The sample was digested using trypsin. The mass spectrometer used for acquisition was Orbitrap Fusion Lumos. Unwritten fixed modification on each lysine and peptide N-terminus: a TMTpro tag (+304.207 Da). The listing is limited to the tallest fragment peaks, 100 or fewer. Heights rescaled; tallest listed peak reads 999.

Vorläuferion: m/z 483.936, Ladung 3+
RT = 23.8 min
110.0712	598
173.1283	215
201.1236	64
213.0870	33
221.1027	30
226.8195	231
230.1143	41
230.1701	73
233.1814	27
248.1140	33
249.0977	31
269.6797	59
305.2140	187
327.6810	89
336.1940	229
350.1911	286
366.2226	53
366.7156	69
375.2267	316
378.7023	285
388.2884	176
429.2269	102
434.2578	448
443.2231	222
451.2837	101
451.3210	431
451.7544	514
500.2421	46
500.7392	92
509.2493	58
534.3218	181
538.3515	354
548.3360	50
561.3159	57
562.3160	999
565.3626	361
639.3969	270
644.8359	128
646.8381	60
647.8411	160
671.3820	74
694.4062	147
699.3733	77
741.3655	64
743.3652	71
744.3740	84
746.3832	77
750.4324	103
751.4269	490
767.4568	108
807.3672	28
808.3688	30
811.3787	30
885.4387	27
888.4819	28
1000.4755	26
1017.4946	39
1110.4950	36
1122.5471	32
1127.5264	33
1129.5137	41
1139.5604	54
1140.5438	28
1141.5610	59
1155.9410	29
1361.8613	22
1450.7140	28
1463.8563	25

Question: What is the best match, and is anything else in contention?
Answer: EQHGENK (near certain, 99%)

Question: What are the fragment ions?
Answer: 562.3160 [b2] | 110.0712 [immonium H] | 751.4269 [y4] | 434.2578 [b1] | 451.3210 [y1] | 565.3626 [y2] | 350.1911 [b3++] | 378.7023 [b4++] | 443.2231 [b5++] | 305.2140 [intact tag] | 534.3218 [a2] | 694.4062 [y3] | 699.3733 [b3] | 671.3820 [a3] | 548.3360 [y2-NH3] | 500.2421 [b6++] | 888.4819 [y5] | 885.4387 [b5]

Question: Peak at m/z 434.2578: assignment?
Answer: The peak at m/z 434.2578 comes from b1, that is, the first residue (E), charge 1+.